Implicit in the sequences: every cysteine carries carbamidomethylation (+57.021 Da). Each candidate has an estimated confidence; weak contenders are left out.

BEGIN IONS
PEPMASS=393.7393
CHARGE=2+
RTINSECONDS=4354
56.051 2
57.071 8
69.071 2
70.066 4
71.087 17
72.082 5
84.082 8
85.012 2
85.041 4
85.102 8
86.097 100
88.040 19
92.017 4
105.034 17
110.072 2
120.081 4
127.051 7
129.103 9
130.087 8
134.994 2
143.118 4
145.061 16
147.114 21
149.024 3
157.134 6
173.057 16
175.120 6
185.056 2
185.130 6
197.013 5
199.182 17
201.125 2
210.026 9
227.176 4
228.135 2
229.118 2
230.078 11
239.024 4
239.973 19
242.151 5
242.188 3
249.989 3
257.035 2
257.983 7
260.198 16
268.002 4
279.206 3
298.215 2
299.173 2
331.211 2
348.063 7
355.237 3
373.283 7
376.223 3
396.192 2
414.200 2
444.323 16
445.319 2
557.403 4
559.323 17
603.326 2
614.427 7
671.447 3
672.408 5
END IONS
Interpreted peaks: 86.097 imm(L/I); 147.114 y(1); 88.040 a(1); 199.182 IL-CO internal; 260.198 y(2); 444.323 y(4); 173.057 b(2); 145.061 a(2); 230.078 b(3); 129.103 y(1)-H2O; 130.087 y(1)-NH3; 84.082 imm(K-NH3); 373.283 y(3); 614.427 y(6); 185.130 LA internal; 157.134 LA-CO internal; 242.151 GLA internal; 227.176 IL internal; 557.403 y(5); 355.237 GLAI internal; 279.206 y(5) 2+; 671.447 y(7); 242.188 y(2)-H2O; 414.200 b(5); 298.215 LAI internal; 396.192 b(5)-H2O; 228.135 GGL internal; 299.173 GGLA internal
Peptide matches: {"DGGLAILK": "very high, 99%"}
PTMs: none
Elemental formula: C35H63N9O11
Precursor mass error: -0.8 ppm

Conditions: The protease used was trypsin. Instrument for these spectra: Q Exactive.